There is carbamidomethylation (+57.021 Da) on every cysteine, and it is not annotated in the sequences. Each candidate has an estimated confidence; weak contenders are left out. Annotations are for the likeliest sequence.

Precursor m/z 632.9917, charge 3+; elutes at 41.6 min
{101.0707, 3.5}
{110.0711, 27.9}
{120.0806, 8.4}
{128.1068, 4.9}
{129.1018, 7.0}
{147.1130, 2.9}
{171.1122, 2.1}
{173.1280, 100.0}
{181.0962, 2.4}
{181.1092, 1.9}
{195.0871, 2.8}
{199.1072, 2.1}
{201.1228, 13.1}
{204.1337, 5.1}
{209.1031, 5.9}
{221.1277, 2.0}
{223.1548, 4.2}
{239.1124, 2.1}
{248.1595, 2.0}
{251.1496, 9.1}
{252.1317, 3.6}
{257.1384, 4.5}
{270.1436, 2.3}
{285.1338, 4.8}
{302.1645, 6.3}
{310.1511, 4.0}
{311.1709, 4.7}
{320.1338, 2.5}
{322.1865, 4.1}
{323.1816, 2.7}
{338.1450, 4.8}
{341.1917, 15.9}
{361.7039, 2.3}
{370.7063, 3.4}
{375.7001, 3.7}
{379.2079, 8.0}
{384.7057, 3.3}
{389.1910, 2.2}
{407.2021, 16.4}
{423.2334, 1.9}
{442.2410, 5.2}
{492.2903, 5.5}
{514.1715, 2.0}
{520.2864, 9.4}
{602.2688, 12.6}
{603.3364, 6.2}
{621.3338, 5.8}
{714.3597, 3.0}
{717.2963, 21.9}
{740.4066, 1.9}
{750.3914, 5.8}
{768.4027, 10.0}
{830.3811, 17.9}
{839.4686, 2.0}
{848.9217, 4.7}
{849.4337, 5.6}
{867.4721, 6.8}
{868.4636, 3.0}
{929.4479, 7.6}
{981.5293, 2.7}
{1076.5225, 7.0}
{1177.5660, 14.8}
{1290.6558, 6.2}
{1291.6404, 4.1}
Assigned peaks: 147.1130 = y1, 204.1337 = y2, 341.1917 = y3, 442.2410 = y4, 602.2688 = y5, 717.2963 = y6, 830.3811 = y7, 929.4479 = y8, 1076.5225 = y9, 1177.5660 = y10, 1290.6558 = y11, 714.3597 = y12++, 848.9217 = y15++, 201.1228 = b2, 129.1018 = y1-H2O, 323.1816 = y3-H2O, 173.1280 = a2, 171.1122 = internal PT-CO, 181.0962 = internal PT-H2O, 181.1092 = internal AH-CO, 195.0871 = internal HG, 199.1072 = internal PT, 209.1031 = internal AH, 223.1548 = internal HL-CO, 239.1124 = internal TH, 251.1496 = internal HL, 252.1317 = internal PTA-H2O, 270.1436 = internal PTA, 310.1511 = internal TAH, 322.1865 = internal AHL, 407.2021 = internal PTAH, 423.2334 = internal TAHL, 514.1715 = internal DCTH, 520.2864 = internal PTAHL, 621.3338 = internal PTAHLT, 110.0711 = imm. H, 120.0806 = imm. F
Candidates:
1. TVPTAHLTFVIDCTHGK (confidence 99%)
Elemental formula: C84H133N23O25S | Theoretical neutral mass: 1895.9564 Da | Precursor error: -1.6 ppm | Share of listed intensity explained: 76% | Bonds covered: 13 of 16 | Neutral mass: 1895.953 Da | Residues the ladder does not order: T1-V2, P3-A5

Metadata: Resource study generating reference LC-MS/MS spectra for synthetic tryptic peptides covering nearly all canonical human gene products. Peptide pools are measured with different fragmentation schemes; there are no biological conditions. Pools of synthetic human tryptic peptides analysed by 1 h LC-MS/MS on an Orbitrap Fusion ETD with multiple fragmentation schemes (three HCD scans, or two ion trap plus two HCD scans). Recorded for this sample: run type: standard. Fragmentation | HCD. No biological sample was used; the peptides were synthesised.